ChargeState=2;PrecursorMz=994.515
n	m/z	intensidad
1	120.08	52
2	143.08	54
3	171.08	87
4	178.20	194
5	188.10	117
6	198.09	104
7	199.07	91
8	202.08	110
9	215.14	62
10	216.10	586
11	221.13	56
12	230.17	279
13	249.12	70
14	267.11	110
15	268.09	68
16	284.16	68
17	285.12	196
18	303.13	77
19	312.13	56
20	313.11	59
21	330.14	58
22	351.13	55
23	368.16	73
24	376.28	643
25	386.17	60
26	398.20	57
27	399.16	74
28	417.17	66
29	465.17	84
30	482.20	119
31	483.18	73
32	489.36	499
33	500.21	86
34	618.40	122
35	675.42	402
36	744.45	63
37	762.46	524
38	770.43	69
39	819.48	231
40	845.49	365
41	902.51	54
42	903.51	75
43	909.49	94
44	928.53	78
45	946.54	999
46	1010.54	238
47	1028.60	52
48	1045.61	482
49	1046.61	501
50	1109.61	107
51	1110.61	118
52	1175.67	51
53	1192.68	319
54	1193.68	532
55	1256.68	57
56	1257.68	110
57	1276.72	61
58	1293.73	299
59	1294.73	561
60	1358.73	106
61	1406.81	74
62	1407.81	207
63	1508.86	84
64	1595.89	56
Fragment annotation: 376.28 is y1+; 489.36 is y2+; 618.40 is y3+; 675.42 is y4+; 762.46 is y5+; 909.49 is y6+; 1010.54 is y7+; 1109.61 is y8+; 1256.68 is y9+; 216.10 is b2+; 330.14 is b3+; 417.17 is b4+; 744.45 is y5-H2O+; 845.49 is y6-CH4SO+; 946.54 is y7-CH4SO+; 1045.61 is y8-CH4SO+; 1192.68 is y9-CH4SO+; 1293.73 is y10-CH4SO+; 1406.81 is y11-CH4SO+; 198.09 is b2-H2O+; 199.07 is b2-NH3+; 312.13 is b3-H2O+; 313.11 is b3-NH3+; 399.16 is b4-H2O+; 500.21 is b5-H2O+; 188.10 is a2+; 285.12 is internal TNS-H2O; 303.13 is internal TNS; 120.08 is Imm-F; 230.17 is cleaved tag; 1046.61 is y8-CH4SO+ 13C; 1110.61 is y8+ 13C
Putative peptide: NTNSTLTFVTM(ox)SGELK(tmt) (prob. 99%)
Modified residues: oxidation on M11 and a TMT 6/10/11-plex tag on K16
Molecular formula: C82[13C]4H143N20[15N]O30S
Backbone bonds with an ion: 12 of 15
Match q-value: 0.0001
Source protein: Phenazine biosynthesis-like domain-containing protein 2 (Pbld2, Q9CXN7)
Location: 96-111
Species: Mus musculus
Observed mass: 1987.015 Da
Residues the ladder does not order: N1-T2, T5-T7

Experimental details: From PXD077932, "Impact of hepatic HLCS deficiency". The analysed material came from Mus musculus. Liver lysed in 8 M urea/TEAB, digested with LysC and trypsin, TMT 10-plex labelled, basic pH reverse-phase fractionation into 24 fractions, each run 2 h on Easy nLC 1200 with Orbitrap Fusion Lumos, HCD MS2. The sample: run type: fraction series; material: liver; genotype: Hlcs floxed; time: 24 h fasted; tmt mix: eGFP-injected control and iCre-injected Hlcs liver knockout; fraction: 15. The peptides result from digestion with trypsin. Which instrument and fragmentation? Orbitrap Fusion Lumos and HCD.